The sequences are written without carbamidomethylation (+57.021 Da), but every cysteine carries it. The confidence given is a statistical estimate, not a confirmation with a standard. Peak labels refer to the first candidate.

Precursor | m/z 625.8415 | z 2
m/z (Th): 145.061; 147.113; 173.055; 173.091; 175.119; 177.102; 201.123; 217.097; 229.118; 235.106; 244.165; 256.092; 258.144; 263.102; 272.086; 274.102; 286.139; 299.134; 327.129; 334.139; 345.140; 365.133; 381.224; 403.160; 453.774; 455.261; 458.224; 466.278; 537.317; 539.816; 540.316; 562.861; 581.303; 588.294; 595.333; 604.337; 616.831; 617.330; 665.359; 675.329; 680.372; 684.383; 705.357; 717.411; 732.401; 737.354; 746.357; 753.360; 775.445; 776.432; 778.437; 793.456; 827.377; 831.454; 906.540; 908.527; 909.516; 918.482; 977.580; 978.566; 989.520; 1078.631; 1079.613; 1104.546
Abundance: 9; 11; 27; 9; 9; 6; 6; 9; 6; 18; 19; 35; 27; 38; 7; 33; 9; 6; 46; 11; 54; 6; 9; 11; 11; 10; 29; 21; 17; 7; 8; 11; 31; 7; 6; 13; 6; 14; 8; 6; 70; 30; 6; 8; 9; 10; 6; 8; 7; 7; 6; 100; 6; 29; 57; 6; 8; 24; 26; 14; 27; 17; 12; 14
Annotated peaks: {"y1": 147.113, "y3": 466.278, "y4": 581.303, "y5": 680.372, "y6": 793.456, "y7": 906.540, "y7++": 453.774, "y8": 977.580, "y9": 1078.631, "y9++": 539.816, "b1": 173.055, "b2": 274.102, "b3": 345.140, "b4": 458.224, "y6-H2O": 775.445, "y6-NH3": 776.432, "b2-H2O": 256.092, "b3-H2O": 327.129, "a1": 145.061, "prec-H2O++": 616.831, "prec-NH3++": 617.330, "internal TA": 173.091, "y9++ isotope": 540.316}
Sequences that fit:
1. (+43.01)-ETALLVDRYK	near certain
Theoretical neutral mass: 1249.6667 Da | Explained intensity: 56% | Backbone bonds with an ion: 8 of 9 | Stretches of unproven order: R8-Y9

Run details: Material from Homo sapiens was analysed. Sample details: strain: NB4; material: cells; medium: RPMI-1640; method: label-free nanoLC-MS/MS, Q Exactive, Top10 HCD. Digestion enzyme: trypsin. Fragmented using HCD.